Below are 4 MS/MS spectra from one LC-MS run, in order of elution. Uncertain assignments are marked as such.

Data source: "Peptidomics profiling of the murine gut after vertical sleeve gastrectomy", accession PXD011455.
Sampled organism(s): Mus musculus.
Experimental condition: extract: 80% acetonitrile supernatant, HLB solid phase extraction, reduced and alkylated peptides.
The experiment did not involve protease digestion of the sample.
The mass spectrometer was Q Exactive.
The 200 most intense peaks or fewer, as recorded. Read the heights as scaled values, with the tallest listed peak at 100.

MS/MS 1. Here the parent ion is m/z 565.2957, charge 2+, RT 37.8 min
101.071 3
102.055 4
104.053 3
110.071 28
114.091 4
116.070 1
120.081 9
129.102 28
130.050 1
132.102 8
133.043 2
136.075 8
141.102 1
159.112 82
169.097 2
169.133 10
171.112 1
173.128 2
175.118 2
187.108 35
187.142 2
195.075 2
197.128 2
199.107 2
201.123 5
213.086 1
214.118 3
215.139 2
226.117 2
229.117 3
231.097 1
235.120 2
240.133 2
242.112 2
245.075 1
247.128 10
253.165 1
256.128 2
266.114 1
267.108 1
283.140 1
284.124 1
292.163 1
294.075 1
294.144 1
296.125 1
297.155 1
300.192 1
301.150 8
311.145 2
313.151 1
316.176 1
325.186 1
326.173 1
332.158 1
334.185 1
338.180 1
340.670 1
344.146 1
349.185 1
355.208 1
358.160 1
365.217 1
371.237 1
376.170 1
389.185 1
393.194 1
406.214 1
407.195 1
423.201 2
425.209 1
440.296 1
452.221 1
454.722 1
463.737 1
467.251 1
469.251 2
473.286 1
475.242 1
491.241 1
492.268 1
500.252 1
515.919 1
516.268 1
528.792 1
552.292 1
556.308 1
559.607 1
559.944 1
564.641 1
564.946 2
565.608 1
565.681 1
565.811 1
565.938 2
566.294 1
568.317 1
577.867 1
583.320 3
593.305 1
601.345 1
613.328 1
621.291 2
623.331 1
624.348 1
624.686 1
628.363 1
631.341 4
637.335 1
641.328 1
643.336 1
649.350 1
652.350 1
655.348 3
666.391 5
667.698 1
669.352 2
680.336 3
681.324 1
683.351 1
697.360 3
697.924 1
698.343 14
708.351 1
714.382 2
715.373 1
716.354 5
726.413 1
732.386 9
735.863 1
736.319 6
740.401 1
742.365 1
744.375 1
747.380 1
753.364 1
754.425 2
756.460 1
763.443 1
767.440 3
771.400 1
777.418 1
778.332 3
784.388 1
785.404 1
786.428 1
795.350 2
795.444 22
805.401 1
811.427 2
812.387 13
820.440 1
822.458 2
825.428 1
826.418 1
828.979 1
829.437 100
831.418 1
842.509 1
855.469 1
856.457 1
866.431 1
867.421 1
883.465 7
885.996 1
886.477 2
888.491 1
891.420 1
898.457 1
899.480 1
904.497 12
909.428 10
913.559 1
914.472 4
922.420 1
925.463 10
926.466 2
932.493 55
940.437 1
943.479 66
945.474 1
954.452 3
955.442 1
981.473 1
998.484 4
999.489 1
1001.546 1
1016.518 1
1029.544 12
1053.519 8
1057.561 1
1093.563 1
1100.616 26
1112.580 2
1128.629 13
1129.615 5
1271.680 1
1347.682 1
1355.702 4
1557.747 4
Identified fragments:
132.102 → y1
247.128 → y2
376.170 → y3
475.242 → y4
631.341 → y5
316.176 → y5++
732.386 → y6
829.437 → y7
943.479 → y8
187.108 → b2
301.150 → b3
655.348 → b6
754.425 → b7
883.465 → b8
998.484 → b9
114.091 → y1-H2O
229.117 → y2-H2O
358.160 → y3-H2O
613.328 → y5-H2O
714.382 → y6-H2O
811.427 → y7-H2O
406.214 → y7-H2O++
925.463 → y8-H2O
463.737 → y8-NH3++
169.097 → b2-H2O
283.140 → b3-H2O
284.124 → b3-NH3
637.335 → b6-H2O
866.431 → b8-NH3
981.473 → b9-NH3
491.241 → b9-NH3++
159.112 → a2
855.469 → a8
171.112 → int PT-CO
199.107 → int PT
214.118 → int VN
245.075 → int ED
313.151 → int NPT
344.146 → int VED
355.208 → int PTR
469.251 → int NPTR
583.320 → int PTRVE
698.343 → int PTRVED
102.055 → imm(E)
926.466 → y8-H2O isotope
999.489 → b9 isotope
ID: SVNPTRVEDL (firm, 99%)
Observed mass: 1128.577 Da; Residues whose order the peaks leave open: S1-V2

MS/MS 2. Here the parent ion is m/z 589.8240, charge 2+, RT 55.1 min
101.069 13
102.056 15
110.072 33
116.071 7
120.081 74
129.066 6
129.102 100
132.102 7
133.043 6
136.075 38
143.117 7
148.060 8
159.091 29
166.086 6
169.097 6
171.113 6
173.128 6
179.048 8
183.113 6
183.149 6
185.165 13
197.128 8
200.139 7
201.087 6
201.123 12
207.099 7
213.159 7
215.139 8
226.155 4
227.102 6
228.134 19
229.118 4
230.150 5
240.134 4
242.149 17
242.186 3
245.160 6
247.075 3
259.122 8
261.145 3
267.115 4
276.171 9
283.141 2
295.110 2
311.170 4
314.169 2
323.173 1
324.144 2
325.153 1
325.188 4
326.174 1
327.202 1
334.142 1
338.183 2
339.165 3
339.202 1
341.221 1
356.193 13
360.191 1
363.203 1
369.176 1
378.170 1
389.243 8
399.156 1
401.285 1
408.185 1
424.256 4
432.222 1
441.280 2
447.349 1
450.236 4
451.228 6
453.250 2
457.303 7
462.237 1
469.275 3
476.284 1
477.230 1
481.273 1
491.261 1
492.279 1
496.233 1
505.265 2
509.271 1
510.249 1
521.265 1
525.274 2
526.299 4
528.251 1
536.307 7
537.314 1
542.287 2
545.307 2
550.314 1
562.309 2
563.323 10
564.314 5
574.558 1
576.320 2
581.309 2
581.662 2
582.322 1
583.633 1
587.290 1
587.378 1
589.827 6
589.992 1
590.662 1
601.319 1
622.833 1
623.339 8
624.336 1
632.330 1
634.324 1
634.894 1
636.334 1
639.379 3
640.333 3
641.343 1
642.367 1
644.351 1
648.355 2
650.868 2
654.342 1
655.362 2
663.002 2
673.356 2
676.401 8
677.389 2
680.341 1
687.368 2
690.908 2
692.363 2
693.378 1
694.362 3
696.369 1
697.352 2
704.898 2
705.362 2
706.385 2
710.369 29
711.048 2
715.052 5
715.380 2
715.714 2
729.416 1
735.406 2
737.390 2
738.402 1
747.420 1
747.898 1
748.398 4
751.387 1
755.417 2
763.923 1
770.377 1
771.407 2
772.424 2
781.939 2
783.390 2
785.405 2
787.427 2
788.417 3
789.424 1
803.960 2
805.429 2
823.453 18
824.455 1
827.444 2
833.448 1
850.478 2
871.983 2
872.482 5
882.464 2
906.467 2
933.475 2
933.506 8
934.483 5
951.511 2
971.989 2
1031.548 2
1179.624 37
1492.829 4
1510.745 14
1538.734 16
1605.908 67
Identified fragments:
148.060 → y1
261.145 → y2
389.243 → y3
536.307 → y4
623.339 → y5
710.369 → y6
823.453 → y7
951.511 → y8
228.134 → b3
356.193 → b4
469.275 → b5
692.363 → y6-H2O
933.506 → y8-H2O
934.483 → y8-NH3
338.183 → b4-H2O
339.165 → b4-NH3
200.139 → a3
441.280 → a5
581.309 → parent-NH3++
589.827 → parent++
363.203 → int SFK
450.236 → int SSFK
476.284 → int SFKL
101.069 → imm(Q)
102.056 → imm(E)
120.081 → imm(F)
537.314 → y4 isotope
824.455 → y7 isotope
ID: GGLQISSFKLE (firm, 99%)
Observed mass: 1177.633 Da; Residues whose order the peaks leave open: G1-L3

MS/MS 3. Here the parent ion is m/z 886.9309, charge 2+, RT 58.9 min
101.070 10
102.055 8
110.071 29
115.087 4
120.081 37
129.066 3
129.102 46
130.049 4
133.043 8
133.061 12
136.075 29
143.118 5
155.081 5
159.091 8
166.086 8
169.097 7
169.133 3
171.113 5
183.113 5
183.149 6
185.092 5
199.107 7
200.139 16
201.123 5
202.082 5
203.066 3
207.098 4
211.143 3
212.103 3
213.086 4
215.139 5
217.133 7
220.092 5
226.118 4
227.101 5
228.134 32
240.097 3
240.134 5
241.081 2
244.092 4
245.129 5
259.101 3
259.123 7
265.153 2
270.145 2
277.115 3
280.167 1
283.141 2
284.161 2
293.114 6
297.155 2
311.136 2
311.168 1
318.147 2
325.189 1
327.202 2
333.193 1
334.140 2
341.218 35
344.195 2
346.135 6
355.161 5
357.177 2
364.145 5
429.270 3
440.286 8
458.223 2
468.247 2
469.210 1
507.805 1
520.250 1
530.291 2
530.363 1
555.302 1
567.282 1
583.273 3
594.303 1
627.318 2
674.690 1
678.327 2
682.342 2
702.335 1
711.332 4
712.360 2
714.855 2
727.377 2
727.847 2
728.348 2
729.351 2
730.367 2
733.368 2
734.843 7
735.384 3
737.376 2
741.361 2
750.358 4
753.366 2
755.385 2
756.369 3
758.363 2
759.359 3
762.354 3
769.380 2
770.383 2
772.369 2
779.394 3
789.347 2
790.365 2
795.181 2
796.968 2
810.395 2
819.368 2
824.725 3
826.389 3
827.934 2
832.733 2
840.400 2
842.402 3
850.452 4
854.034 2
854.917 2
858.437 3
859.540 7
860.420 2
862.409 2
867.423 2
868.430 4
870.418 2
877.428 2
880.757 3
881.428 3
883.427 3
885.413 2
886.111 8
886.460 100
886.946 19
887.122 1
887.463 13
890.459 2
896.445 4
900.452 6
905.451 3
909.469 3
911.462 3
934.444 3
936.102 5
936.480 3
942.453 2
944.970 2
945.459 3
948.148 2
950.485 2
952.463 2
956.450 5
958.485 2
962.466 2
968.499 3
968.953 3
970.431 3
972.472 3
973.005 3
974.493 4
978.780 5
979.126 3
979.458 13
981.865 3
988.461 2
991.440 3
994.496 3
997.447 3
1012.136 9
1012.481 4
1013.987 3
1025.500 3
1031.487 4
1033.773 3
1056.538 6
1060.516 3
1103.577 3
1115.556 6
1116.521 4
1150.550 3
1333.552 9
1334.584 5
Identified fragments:
133.061 → y1
220.092 → y2
277.115 → y3
364.145 → y4
1333.552 → y12
228.134 → b2
341.218 → b3
440.286 → b4
202.082 → y2-H2O
203.066 → y2-NH3
259.101 → y3-H2O
346.135 → y4-H2O
200.139 → a2
355.161 → int PEQ
357.177 → int QLD
468.247 → int PEQL
583.273 → int PEQLD
711.332 → int PEQLDQ
101.070 → imm(Q)
102.055 → imm(E)
133.043 → imm(C(cam))
ID: NIIVPEQLDQC[Carbamidomethyl]VSGSN (good, 90%)
Observed mass: 1771.847 Da; Residues whose order the peaks leave open: N1-I2, P5-V12

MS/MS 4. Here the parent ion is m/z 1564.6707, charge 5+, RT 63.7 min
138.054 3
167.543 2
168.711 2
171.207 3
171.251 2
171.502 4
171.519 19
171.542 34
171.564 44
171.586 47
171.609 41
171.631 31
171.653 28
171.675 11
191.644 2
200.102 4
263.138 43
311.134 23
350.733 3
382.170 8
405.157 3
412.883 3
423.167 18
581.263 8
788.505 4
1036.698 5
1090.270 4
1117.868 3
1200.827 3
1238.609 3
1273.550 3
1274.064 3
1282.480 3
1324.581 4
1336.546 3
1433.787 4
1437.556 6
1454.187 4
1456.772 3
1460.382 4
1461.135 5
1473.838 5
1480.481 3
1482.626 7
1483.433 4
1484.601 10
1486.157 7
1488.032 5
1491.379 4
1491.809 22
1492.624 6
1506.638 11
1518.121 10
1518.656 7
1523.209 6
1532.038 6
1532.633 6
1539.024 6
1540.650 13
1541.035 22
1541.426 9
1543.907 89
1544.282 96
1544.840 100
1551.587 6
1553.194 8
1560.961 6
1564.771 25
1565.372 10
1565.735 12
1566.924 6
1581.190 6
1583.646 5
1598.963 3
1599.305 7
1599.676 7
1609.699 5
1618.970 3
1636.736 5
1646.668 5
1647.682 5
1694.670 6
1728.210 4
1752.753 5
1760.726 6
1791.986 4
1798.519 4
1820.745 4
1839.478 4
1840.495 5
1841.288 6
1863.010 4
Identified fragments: no ion series assigned
ID: no confident match
Observed mass: 7818.317 Da